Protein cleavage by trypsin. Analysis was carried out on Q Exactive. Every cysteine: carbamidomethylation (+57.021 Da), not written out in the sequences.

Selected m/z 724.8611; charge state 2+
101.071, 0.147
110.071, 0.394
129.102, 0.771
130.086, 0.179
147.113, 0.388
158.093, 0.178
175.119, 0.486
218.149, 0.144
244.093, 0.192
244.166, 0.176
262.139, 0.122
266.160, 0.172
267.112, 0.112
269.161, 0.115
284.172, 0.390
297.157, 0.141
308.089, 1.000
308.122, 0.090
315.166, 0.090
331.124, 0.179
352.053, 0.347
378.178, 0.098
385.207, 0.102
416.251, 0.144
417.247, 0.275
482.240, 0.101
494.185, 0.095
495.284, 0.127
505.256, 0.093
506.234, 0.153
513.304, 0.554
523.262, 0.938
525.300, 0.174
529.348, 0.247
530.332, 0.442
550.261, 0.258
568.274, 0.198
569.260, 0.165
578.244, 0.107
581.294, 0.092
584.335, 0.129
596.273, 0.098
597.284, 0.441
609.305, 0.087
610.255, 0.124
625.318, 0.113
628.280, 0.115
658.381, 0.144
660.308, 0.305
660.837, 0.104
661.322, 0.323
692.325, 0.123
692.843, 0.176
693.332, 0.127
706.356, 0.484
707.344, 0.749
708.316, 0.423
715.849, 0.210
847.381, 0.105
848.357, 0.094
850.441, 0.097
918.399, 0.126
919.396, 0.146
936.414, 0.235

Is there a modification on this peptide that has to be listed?
No modification to report.

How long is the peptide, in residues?
Residue count: 14.

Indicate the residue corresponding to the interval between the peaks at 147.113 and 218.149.
The residue mass of alanine (A) is 71.037, which matches the gap of 71.036.

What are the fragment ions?
147.113	y1 +K
218.149	y2 +A
416.251	y4 +PT
513.304	y5 +P
584.335	y6 +A
850.441	y8 +HE
244.093	b3 +EGG
936.414	b9
129.102	y1-H2O
130.086	y1-NH3
495.284	y5-H2O
847.381	b8-H2O
848.357	b8-NH3
918.399	b9-H2O
919.396	b9-NH3
715.849	parent-H2O++
101.071	imm. Q
110.071	imm. H

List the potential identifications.
EGGVQQHEAPPTAK, very strong